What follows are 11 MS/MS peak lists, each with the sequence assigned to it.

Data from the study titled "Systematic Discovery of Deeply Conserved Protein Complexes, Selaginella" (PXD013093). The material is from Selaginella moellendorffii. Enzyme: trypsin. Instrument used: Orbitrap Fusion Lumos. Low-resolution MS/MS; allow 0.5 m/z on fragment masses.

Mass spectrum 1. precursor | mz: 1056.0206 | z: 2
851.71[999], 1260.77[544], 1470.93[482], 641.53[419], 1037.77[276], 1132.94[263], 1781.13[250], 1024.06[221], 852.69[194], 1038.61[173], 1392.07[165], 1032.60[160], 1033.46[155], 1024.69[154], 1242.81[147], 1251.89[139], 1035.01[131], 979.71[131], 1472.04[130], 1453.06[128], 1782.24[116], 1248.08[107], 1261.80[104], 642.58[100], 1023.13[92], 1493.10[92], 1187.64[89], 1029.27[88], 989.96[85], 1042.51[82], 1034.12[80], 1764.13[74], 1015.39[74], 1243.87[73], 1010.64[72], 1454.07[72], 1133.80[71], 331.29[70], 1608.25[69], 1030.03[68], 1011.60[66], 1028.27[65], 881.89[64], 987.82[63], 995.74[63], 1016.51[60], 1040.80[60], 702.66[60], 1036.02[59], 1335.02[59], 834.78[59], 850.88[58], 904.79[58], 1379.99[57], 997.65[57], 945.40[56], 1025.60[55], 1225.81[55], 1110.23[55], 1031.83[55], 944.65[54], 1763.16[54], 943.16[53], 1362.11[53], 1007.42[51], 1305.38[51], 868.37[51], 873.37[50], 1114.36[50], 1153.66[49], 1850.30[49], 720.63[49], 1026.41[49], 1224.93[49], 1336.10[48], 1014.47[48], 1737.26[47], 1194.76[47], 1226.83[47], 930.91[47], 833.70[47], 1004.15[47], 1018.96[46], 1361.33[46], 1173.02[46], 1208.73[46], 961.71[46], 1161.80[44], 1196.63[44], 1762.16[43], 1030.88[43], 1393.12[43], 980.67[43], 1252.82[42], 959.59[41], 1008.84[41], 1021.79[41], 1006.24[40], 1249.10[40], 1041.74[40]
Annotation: 331.29 y3, 641.53 y6, 851.71 y8, 1132.94 y11, 1248.08 y12, 1335.02 y13, 1392.07 y14, 1493.10 y15, 1737.26 y17, 720.63 b6, 979.71 b9, 1260.77 b12, 1470.93 b14, 1781.13 b17, 833.70 y8-H2O, 834.78 y8-NH3, 702.66 b6-H2O, 961.71 b9-H2O, 1032.60 b10-H2O, 1242.81 b12-H2O, 1453.06 b14-H2O, 1763.16 b17-H2O, 1764.13 b17-NH3, 642.58 y6 13C, 852.69 y8 13C, 980.67 b9 13C, 1133.80 y11 13C, 1249.10 y12 13C, 1261.80 b12 13C, 1336.10 y13 13C, 1393.12 y14 13C, 1454.07 b14-H2O 13C, 1472.04 b14 13C, 1782.24 b17 13C
Assignment: NM(ox)IEDTGSDAPIPLPNVPSK
Certainty: 99%
Protein match: SKP1-like protein (SKP1-1, D8S106)

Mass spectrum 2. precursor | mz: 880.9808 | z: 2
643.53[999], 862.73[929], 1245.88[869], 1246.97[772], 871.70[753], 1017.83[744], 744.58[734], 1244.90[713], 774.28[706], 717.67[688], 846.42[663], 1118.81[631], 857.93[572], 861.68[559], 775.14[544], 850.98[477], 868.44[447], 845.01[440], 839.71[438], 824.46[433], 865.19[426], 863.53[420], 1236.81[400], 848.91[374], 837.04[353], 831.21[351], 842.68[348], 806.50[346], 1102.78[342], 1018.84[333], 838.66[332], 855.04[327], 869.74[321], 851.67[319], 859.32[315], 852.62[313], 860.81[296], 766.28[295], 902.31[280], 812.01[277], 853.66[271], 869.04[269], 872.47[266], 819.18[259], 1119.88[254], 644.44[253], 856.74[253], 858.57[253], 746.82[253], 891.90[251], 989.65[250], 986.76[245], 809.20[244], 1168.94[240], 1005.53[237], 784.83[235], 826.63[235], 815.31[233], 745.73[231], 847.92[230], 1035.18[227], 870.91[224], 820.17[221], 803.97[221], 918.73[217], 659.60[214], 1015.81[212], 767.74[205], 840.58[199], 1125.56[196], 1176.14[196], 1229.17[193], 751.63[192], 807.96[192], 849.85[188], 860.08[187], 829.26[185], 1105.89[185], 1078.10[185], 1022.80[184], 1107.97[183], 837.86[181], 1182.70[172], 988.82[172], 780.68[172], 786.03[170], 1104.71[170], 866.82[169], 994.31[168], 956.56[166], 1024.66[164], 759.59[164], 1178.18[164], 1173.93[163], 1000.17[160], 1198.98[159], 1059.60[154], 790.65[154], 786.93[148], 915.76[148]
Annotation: 643.53 y6, 744.58 y7, 1102.78 y11, 659.60 b6, 861.68 b8, 918.73 b9, 1118.81 b11, 826.63 y8-NH3, 644.44 y6 13C, 745.73 y7 13C, 1119.88 b11 13C
Assignment: AVVYLISDGVTPSNIGR
Certainty: 90%

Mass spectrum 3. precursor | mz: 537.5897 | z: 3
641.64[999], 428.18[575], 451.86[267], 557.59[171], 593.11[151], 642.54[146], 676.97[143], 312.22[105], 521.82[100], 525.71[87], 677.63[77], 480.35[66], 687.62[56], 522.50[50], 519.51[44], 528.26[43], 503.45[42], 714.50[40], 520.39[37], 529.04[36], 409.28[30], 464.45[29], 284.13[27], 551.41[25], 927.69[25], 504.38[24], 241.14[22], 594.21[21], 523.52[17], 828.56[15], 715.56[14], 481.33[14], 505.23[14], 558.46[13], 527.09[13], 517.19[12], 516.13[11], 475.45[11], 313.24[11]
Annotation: 464.45 y8++, 521.82 y9++, 557.59 y10++, 593.11 y11++, 641.64 y12++, 428.18 y12+++, 676.97 y13++, 451.86 y13+++, 241.14 b2-H2O, 312.22 b3-H2O, 409.28 b4-H2O, 480.35 b5-H2O, 481.33 b5-H2O 13C
Assignment: EEAPAADEEEAPKPK
Certainty: 90%

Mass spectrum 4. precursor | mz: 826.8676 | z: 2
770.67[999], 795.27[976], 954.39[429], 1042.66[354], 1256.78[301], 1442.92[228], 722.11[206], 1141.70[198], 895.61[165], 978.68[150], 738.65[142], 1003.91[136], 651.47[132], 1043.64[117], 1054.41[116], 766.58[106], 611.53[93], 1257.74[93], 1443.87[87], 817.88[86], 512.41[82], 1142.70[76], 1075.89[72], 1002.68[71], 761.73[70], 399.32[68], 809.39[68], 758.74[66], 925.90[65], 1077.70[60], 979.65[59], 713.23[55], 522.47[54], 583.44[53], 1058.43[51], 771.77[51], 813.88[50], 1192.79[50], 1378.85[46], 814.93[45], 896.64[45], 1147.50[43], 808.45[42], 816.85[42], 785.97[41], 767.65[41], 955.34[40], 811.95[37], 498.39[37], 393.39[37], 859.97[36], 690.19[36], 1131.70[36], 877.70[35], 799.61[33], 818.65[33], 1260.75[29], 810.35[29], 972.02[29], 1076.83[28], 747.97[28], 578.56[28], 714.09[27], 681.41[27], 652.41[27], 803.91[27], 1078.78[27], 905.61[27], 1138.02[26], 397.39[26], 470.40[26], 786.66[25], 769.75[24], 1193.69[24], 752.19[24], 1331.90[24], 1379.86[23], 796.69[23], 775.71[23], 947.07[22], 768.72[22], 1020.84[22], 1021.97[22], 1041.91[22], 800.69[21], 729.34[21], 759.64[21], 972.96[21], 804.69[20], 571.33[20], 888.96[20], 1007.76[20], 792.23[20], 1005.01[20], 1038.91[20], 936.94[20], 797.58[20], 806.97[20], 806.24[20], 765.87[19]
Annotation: 393.39 y3, 522.47 y4, 651.47 y5, 766.58 y6, 895.61 y7, 1042.66 y8, 1141.70 y9, 1256.78 y10, 1442.92 y11, 722.11 y11++, 770.67 y12++, 397.39 b3, 512.41 b4, 611.53 b5, 1002.68 b8, 1131.70 b9, 1260.75 b10, 1331.90 b11, 583.44 a5, 817.88 p-H2O++, 652.41 y5 13C, 767.65 y6 13C, 896.64 y7 13C, 1043.64 y8 13C, 1142.70 y9 13C, 1257.74 y10 13C, 1443.87 y11 13C
Assignment: LPWDVM(ox)EDEEAFR
Certainty: 99%

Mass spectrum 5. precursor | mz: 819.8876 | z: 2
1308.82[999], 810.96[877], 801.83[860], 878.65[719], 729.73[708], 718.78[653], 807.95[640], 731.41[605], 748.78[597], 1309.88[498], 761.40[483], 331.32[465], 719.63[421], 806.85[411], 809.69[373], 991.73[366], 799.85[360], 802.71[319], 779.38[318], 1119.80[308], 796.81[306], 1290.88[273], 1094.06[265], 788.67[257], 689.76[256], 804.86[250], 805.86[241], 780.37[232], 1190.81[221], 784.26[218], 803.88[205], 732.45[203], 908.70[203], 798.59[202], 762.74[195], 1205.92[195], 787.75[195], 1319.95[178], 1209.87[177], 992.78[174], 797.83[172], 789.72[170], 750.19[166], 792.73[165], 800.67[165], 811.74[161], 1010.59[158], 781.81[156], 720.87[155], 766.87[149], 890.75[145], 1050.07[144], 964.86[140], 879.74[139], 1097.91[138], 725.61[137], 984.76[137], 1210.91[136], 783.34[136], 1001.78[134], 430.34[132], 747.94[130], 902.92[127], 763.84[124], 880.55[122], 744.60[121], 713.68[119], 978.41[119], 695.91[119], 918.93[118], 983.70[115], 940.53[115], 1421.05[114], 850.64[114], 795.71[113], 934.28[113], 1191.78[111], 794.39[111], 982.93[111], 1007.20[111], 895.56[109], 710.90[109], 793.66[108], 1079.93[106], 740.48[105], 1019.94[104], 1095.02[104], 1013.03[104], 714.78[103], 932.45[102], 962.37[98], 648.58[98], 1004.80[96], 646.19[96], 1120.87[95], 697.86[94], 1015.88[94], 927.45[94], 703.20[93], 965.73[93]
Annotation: 331.32 y3, 430.34 y4, 731.41 y7, 878.65 y8, 991.73 y9, 1119.80 y10, 1190.81 y11, 1319.95 y12, 648.58 b6, 761.40 b7, 908.70 b8, 1308.82 b12, 810.96 p-H2O++, 732.45 y7 13C, 879.74 y8 13C, 992.78 y9 13C, 1120.87 y10 13C, 1191.78 y11 13C, 1309.88 b12 13C
Assignment: M(ox)ATEAQLFGDEVPSK
Certainty: 99%

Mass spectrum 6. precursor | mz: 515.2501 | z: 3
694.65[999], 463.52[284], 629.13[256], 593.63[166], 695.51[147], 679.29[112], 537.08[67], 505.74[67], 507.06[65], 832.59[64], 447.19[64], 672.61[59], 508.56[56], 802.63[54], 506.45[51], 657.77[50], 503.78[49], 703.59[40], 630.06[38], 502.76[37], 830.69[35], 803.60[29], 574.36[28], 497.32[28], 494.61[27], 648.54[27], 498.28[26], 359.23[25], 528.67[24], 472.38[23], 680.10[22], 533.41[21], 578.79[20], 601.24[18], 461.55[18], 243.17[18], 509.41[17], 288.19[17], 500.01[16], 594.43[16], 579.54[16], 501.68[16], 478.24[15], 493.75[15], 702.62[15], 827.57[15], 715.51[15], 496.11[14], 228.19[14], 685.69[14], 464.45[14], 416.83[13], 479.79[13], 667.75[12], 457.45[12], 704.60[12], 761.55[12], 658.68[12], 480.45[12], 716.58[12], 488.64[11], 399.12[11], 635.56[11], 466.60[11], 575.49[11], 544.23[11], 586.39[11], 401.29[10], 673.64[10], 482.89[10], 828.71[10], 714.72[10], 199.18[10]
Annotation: 593.63 y10++, 629.13 y11++, 694.65 y12++, 463.52 y12+++
Assignment: GVMALNMEDGTLHR
Certainty: 95%

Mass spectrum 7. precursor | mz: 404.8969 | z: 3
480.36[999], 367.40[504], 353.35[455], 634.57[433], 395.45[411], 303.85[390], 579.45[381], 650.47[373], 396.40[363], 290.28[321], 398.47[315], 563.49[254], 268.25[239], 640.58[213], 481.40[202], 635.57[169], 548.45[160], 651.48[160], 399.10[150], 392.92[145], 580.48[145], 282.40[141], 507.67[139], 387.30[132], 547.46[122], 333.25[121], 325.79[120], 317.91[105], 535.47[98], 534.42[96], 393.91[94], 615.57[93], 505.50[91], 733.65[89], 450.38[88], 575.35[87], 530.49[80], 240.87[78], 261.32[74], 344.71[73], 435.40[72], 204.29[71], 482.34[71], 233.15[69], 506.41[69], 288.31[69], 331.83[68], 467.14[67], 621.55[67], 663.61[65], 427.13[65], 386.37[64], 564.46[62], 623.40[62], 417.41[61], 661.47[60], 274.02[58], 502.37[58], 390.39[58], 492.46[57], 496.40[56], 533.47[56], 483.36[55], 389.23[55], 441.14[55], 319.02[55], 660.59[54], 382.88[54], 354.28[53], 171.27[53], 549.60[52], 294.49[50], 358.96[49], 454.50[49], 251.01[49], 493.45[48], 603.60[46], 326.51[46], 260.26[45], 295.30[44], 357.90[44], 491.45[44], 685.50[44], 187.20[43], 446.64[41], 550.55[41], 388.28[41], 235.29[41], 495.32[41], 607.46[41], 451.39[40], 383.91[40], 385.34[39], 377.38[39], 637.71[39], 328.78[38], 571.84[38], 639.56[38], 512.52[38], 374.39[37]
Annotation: 204.29 y2, 333.25 y3, 480.36 y4, 579.45 y5, 290.28 y5++, 650.47 y6, 325.79 y6++, 507.67 y9++, 450.38 b4, 563.49 b5, 282.40 b5++, 634.57 b6, 317.91 b6++, 733.65 b7, 367.40 b7++, 505.50 b9++, 399.10 p-H2O+++, 481.40 y4 13C, 564.46 b5 13C, 580.48 y5 13C, 635.57 b6 13C, 651.48 y6 13C
Assignment: AQHLLAVFEGK
Certainty: 99%
Protein match: Spermatogenesis-associated protein 20-like TRX domain-containing protein (SELMODRAFT_163314, D8TEP5)

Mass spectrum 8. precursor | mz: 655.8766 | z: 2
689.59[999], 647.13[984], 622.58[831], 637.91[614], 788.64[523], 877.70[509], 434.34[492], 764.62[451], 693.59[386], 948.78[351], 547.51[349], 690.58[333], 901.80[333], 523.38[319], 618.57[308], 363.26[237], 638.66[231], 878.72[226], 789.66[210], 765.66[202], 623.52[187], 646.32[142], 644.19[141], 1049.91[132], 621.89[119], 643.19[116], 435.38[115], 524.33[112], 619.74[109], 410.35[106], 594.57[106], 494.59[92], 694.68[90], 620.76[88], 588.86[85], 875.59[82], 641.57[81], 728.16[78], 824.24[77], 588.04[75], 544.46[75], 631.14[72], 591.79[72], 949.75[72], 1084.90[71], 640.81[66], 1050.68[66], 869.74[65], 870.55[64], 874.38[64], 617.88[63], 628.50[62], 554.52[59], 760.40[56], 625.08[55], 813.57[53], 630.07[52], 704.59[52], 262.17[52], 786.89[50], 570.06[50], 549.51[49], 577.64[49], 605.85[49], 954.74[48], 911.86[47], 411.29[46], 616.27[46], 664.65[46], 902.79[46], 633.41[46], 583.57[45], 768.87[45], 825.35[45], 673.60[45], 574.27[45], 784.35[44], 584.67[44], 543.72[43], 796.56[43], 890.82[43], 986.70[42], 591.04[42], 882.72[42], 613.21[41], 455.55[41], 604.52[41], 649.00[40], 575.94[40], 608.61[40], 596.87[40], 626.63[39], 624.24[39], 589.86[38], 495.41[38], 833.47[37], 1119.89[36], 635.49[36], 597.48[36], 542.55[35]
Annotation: 363.26 y3, 434.34 y4, 547.51 y5, 618.57 y6, 689.59 y7, 788.64 y8, 901.80 y9, 410.35 b4, 523.38 b5, 622.58 b6, 693.59 b7, 764.62 b8, 877.70 b9, 948.78 b10, 1049.91 b11, 604.52 b6-H2O, 594.57 a6, 647.13 p-H2O++, 435.38 y4 13C, 524.33 b5 13C, 619.74 y6 13C, 623.52 b6 13C, 690.58 y7 13C, 694.68 b7 13C, 765.66 b8 13C, 789.66 y8 13C, 878.72 b9 13C, 902.79 y9 13C, 949.75 b10 13C
Assignment: (pyro)-QIGQLVAALATSR
Certainty: 99%

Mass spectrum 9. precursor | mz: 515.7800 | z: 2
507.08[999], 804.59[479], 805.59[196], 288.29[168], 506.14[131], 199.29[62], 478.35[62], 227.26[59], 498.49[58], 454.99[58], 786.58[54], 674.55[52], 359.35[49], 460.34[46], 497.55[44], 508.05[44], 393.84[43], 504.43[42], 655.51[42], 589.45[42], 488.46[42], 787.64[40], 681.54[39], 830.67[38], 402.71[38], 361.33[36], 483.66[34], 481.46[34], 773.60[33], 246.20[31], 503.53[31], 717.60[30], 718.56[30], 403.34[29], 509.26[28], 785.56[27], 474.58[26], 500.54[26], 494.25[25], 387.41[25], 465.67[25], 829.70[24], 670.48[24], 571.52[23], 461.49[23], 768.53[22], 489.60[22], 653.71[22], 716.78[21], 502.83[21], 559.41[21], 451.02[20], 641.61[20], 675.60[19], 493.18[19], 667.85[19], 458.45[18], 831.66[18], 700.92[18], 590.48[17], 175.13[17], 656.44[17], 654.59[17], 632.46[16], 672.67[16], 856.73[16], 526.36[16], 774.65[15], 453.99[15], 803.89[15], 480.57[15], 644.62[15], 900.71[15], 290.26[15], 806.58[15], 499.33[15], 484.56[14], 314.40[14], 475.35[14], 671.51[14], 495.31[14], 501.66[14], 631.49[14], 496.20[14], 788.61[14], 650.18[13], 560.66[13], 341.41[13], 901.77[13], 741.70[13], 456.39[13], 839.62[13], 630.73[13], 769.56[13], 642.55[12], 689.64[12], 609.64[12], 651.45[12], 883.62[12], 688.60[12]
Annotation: 361.33 y3, 460.34 y4, 589.45 y5, 804.59 y7, 227.26 b2, 670.48 b6, 199.29 a2, 507.08 p-H2O++, 590.48 y5 13C, 805.59 y7 13C
Assignment: LISQEVADR
Certainty: 99%

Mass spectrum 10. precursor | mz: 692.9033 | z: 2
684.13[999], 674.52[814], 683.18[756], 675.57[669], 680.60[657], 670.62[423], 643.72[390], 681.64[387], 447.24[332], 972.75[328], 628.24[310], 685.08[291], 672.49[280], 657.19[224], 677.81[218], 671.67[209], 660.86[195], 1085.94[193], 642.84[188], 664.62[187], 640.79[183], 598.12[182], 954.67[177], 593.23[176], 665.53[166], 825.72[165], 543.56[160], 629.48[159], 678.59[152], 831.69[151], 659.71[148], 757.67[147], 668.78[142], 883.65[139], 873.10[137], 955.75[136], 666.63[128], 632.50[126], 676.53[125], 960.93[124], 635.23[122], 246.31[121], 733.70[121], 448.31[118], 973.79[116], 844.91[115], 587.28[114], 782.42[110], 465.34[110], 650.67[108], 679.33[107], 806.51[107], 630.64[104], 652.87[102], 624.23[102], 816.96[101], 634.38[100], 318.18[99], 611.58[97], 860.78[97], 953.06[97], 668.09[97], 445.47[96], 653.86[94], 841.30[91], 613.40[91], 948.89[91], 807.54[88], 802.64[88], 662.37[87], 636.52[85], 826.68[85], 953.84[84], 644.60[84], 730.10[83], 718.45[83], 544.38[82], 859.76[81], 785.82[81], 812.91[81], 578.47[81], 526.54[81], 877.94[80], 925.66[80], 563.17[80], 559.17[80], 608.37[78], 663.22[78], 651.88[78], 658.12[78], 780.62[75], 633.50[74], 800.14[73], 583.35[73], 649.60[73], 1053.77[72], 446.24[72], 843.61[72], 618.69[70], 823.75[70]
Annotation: 526.54 y5, 583.35 y6, 825.72 y8, 972.75 y9, 1085.94 y10, 593.23 y11++, 643.72 y12++, 674.52 b6, 802.64 b7, 859.76 b8, 684.13 p-H2O++, 826.68 y8 13C, 973.79 y9 13C
Assignment: VTVIFNQGPKPGK
Certainty: 95%

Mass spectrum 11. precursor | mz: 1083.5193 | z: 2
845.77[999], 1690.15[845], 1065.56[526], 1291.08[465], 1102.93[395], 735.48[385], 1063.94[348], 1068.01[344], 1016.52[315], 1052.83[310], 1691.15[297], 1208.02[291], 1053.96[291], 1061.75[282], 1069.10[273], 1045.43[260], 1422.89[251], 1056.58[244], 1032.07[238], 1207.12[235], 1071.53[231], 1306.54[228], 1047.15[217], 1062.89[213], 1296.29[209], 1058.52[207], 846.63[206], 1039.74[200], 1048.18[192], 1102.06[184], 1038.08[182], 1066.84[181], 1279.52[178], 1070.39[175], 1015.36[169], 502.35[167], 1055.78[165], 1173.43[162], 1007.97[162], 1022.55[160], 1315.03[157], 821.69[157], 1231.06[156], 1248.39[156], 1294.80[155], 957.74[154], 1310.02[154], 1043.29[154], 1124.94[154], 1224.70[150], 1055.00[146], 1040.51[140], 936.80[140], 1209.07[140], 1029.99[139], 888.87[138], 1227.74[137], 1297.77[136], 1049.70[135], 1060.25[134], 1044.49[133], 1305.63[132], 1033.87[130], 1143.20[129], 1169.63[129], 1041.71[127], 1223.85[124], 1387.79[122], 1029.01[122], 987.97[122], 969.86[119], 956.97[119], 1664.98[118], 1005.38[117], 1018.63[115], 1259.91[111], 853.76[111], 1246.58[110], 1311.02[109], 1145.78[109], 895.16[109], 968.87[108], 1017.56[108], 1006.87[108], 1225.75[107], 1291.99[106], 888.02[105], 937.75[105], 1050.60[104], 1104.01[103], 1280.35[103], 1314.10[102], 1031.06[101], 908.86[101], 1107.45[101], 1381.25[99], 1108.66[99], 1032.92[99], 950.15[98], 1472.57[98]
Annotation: 502.35 y4, 1690.15 y16, 845.77 y16++, 895.16 y17++, 1664.98 b16, 1691.15 y16 13C
Assignment: FETVPGIQASEADFTAPETR
Certainty: 90%
Protein match: Glycosyltransferase (SELMODRAFT_167957, D8R4L5)